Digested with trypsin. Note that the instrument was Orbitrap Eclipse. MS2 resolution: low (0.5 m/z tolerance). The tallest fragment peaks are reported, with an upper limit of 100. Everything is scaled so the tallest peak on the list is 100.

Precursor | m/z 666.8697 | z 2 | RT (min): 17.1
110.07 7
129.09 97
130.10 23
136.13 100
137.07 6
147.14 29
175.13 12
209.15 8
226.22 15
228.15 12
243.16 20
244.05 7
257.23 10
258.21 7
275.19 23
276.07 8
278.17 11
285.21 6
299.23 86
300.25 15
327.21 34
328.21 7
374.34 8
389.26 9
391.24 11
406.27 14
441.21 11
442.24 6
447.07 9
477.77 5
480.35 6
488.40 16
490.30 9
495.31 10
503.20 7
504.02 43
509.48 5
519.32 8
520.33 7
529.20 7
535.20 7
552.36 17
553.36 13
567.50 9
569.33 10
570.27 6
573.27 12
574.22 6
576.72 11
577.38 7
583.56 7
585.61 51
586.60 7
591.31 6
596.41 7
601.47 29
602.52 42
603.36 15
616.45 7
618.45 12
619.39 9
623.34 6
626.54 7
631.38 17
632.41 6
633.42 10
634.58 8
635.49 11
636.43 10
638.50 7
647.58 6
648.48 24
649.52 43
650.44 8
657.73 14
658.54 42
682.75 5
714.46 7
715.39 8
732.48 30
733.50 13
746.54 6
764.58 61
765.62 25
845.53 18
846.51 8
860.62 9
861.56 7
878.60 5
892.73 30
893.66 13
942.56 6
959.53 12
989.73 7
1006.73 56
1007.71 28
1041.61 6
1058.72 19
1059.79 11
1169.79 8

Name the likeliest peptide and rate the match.
* YYNKYINVKK (prob. 0.99)

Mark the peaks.
147.14: y1
257.23: y2-H2O
275.19: y2
299.23: a2
327.21: b2
374.34: y3
441.21: b3
447.07: y7++
488.40: y4
504.02: y8++
552.36: b4-NH3
569.33: b4
583.56: y5-H2O
585.61: y9++
601.47: y5
714.46: b5-H2O
715.39: b5-NH3
732.48: b5
733.50: b5 isotope
746.54: y6-H2O
764.58: y6
765.62: y6 isotope
845.53: b6
846.51: b6 isotope
892.73: y7
893.66: y7 isotope
942.56: b7-NH3
959.53: b7
989.73: y8-NH3
1006.73: y8
1007.71: y8 isotope
1041.61: b8-NH3
1058.72: b8
1059.79: b8 isotope
1169.79: y9

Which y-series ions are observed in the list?
y1, y2, y3, y4, y5, y6, y7, y8 and y9.

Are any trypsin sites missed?
Number missed: 2, directly after K4 and K9.

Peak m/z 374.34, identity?
Ion: y3. m/z: 374.34. Corresponds to the last 3 residues (VKK), charge 1+.